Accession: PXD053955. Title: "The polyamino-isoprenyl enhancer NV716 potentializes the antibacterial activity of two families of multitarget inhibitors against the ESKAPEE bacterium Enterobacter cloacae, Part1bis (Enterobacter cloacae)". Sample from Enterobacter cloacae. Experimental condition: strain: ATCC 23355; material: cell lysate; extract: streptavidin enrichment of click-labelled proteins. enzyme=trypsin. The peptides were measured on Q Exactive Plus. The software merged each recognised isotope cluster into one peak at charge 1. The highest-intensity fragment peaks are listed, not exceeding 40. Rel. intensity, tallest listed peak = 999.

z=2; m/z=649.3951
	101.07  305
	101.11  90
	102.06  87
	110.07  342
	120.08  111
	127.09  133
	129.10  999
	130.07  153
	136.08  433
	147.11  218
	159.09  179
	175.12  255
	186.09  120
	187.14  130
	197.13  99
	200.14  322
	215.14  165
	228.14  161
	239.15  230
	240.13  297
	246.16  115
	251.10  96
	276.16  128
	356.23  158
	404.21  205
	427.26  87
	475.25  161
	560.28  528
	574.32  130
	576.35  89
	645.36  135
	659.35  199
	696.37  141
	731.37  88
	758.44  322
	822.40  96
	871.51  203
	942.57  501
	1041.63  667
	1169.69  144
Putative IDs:
#1 KQVAILAVAGAEK (prob. 99%)
Modified residues: none
Chemical formula: C58H104N16O17
Monoisotopic mass: 1296.7765 Da
Protein: ATP synthase subunit b (atpF, A0A144TNG0)
Residues: 122-134
Protein's organism: Enterobacter cloacae
Measured neutral mass: 1296.776 Da
Residues whose order the peaks leave open: G10-A11
Peak identities: y1-H2O = 129.10, y11 = 1041.63, y10 = 942.57, y8 = 758.44, QV-CO internal = 200.14, Q immonium = 101.07, b2-NH3 = 240.13, b2-H2O = 239.15, y1 = 147.11, y4 = 404.21, y9 = 871.51, QV internal = 228.14, y5 = 475.25, b3 = 356.23, y12 = 1169.69, y7 = 645.36, y6 = 574.32, y2 = 276.16, a1 = 101.11, b12++ = 576.35, b4 = 427.26, E immonium = 102.06